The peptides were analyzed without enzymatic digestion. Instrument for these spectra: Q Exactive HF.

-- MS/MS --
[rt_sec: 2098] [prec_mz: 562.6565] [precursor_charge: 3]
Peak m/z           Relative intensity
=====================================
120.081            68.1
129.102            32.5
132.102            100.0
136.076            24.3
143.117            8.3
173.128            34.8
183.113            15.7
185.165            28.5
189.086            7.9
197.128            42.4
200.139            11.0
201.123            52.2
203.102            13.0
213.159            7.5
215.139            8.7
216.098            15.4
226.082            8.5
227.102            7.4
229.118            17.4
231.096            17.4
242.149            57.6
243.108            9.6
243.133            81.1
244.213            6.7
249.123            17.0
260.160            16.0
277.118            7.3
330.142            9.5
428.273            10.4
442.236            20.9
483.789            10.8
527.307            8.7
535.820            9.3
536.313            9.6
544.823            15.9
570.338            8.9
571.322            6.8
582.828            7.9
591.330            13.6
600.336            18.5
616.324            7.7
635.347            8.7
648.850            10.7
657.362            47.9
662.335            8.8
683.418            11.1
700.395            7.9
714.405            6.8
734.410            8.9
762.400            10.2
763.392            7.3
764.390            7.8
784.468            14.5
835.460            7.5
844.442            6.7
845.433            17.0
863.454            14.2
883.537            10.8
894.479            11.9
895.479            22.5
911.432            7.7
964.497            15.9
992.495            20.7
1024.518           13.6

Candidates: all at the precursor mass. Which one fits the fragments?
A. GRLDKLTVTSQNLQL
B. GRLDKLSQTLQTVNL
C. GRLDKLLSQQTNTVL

A; GRLDKLTVTSQNLQL.

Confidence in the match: 99%
What each peak is: y1 = 132.102 | y2-18 = 242.149 | y2-17 = 243.133 | y2 = 260.160 | int. SQN = 330.142 | b4 = 442.236 | b9-18^2 = 483.789 | b10-18^2 = 527.307 | b10^2 = 536.313 | b5 = 570.338 | b11-18^2 = 591.330 | b11^2 = 600.336 | b12-17^2 = 648.850 | b12^2 = 657.362 | b6 = 683.418 | b7 = 784.468 | b8 = 883.537